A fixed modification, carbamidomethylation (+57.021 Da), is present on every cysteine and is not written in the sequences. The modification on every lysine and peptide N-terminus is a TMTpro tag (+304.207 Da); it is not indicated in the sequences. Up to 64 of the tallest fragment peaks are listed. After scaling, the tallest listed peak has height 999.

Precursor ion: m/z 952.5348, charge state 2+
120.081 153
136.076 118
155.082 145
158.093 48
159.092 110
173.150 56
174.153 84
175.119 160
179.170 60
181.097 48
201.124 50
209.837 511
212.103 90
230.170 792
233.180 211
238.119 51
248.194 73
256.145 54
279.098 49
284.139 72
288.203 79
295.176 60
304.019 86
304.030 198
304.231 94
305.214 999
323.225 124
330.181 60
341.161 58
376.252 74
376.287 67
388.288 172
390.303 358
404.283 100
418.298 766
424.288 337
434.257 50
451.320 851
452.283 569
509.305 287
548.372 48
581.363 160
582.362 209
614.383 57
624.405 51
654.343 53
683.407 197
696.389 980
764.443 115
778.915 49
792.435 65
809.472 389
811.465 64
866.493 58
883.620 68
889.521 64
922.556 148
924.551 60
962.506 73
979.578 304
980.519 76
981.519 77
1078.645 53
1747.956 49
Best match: FGPWTSLQTMK
Estimated probability: 0.99
Alternatives: none
Calculated mass: 1903.0523 Da; Mass error: +1.4 ppm; Protein: S-methylmethionine--homocysteine S-methyltransferase BHMT2 (Bhmt2, Q68FT5)
Ions assigned: 120.081 is imm. F; 159.092 is imm. W; 305.214 is tag ion; 341.161 is internal GPW; 424.288 is a1+; 451.320 is y1+; 452.283 is b1+; 509.305 is b2+; 582.362 is y2+; 683.407 is y3+; 764.443 is a4+; 792.435 is b4+; 811.465 is y4+; 924.551 is y5+; 962.506 is b6-H2O+; 980.519 is b6+; 981.519 is b6+ isotope

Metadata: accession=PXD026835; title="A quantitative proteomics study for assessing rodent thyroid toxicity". Source organism: Rattus norvegicus. The enzyme used for digestion was trypsin. Setup: Q Exactive HF, HCD.